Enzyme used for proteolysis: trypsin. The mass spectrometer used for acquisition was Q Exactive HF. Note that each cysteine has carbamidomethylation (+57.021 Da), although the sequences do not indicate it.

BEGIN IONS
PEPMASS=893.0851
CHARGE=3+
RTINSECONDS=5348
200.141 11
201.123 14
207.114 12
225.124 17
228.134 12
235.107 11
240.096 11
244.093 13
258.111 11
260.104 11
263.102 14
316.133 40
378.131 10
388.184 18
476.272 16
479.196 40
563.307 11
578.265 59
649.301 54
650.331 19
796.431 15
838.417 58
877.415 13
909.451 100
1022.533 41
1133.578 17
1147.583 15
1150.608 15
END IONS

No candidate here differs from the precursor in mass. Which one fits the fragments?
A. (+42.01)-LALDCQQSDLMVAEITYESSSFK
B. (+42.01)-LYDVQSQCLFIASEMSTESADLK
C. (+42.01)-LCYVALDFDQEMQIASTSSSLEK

Option C.

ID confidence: 0.90
Fragment matches:
y9 909.451
b4 578.265
y8 838.417
b5 649.301
y10 1022.533
b3 479.196
b2 316.133
y6 650.331
y11-NH3 1133.578
y4 476.272
y11 1150.608
internal-DF 263.102
internal-SL 201.123
internal-DQ 244.093
b7 877.415
internal-QE-H2O 240.096
internal-DF-CO 235.107
y5 563.307
internal-QE 258.111
internal-MQ 260.104
internal-DFD 378.131